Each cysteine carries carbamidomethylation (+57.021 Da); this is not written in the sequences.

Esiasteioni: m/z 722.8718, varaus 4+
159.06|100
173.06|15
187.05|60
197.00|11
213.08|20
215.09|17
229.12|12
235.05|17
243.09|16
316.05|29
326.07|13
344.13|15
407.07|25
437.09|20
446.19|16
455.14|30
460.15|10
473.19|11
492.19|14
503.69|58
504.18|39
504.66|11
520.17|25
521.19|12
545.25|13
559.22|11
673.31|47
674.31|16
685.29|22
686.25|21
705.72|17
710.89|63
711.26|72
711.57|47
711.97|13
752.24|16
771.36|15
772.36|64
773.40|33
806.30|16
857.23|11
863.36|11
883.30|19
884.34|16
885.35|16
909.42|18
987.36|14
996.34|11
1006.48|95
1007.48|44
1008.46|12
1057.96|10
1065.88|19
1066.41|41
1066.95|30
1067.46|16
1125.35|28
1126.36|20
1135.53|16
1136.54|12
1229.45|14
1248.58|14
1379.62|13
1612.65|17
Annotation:
ion	m/z
a2	159.06
b2	187.05
b3	316.05
y4	446.19
y8²⁺	455.14
y9²⁺	503.69
y5	545.25
y6	673.31
y6 iso1	674.31
y19³⁺	711.26
y7	772.36
y7 iso1	773.40
y14²⁺	806.30
y15²⁺	863.36
y8	909.42
y9	1006.48
y9 iso1	1007.48
y19²⁺	1066.41
y10	1135.53
y10 iso1	1136.54
y11	1248.58
y12	1379.62
Suggested sequence: SVELETVPGDHITMMLEPHVQVLASR, near certain, 99%
Monoisotopic mass: 2887.4572 Da | Intensity explained: 51% | Backbone bonds with an ion: 14 of 25 | From protein: AMP-dependent synthetase and ligase (Tery_2109, Q113H9) | Taxon: Trichodesmium erythraeum | Residues the ladder does not order: S1-V2, L4-V7, P8-H11, T13-M14, L23-R26

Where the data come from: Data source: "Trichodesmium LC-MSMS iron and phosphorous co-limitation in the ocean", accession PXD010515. Species sampled: Trichodesmium erythraeum IMS101. Sample details: strain: IMS101. Proteins were digested with trypsin. Run on Orbitrap Fusion. Fragment masses are of low resolution, good to about 0.5 m/z.